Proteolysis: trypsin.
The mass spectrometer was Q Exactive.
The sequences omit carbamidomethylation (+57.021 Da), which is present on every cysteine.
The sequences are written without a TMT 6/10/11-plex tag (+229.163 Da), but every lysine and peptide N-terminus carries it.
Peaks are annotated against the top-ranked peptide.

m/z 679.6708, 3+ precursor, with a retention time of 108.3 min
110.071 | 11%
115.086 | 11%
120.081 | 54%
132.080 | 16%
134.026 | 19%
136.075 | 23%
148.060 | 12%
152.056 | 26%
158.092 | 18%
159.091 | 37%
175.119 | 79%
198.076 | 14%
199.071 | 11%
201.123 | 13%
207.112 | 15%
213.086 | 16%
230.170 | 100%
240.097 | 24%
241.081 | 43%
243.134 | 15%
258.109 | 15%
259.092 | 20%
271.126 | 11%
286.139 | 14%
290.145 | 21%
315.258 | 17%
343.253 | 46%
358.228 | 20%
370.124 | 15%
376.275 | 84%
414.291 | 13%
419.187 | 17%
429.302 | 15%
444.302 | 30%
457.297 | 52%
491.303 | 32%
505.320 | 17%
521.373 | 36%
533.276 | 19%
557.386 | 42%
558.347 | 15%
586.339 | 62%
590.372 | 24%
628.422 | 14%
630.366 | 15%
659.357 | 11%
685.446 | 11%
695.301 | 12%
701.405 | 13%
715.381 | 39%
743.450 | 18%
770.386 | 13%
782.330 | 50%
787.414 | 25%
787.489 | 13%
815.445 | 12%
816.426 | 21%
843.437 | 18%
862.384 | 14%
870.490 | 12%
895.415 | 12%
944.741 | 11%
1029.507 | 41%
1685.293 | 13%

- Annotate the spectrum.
    120.081 Imm-F
  158.092 y1-NH3
  175.119 y1
  230.170 tag ion
  286.139 GVE internal
  290.145 y2
  358.228 b2
  419.187 y3
  429.302 a3
  457.297 b3
  558.347 a4
  586.339 b4
  695.301 y5
  715.381 b5
  782.330 y6
  815.445 a6
  843.437 b6
  895.415 y7
  1029.507 b8

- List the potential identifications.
  AGVEEQEGLLSFQ(+0.98)EDR - almost certain